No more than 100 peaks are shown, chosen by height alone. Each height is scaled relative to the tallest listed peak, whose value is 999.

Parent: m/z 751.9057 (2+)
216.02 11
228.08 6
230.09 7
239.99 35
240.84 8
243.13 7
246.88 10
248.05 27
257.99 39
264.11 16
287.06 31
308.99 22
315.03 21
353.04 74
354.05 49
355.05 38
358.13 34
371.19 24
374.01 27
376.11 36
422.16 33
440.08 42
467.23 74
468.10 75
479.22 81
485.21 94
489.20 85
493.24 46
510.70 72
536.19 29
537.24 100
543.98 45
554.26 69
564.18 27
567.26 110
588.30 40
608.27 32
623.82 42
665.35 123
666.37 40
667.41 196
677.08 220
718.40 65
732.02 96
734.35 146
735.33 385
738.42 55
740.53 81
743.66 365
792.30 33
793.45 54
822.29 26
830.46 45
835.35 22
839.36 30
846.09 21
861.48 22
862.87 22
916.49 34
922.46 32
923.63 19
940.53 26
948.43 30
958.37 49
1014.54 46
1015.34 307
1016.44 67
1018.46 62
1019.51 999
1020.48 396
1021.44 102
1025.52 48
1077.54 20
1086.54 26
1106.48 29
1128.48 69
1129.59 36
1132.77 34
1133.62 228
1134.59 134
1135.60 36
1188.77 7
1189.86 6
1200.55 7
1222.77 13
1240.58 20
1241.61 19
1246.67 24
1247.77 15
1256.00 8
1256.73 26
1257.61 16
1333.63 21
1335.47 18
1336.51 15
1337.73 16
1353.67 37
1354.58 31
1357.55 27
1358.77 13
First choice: LEMIK(+4.03)LSEEGMSK(+4.03) (highly likely)
Formula: C63H103[2H]8N15O22S2; Monoisotopic mass: 1501.7972 Da; Precursor mass error: -0.2 ppm; Share of listed intensity explained: 8%; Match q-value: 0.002; Protein match: Tigger transposable element-derived protein 1 (TIGD1, Q96MW7); Protein positions: 21-33; Observed mass: 1501.797 Da; Residues whose order the peaks leave open: L1-E8, G10-S12
Peak assignments: [(677.08, "b12++"), (667.41, "y6-NH3"), (537.24, "y5-H2O"), (948.43, "b8"), (1077.54, "b9")]

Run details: Sample source (organism): Homo sapiens. The sample: strain: Flp-In T-REx 293; material: cells; time: 3 h induction. Protein cleavage by trypsin. The instrument used was LTQ Orbitrap Elite. MS2 resolution: low (0.5 m/z tolerance).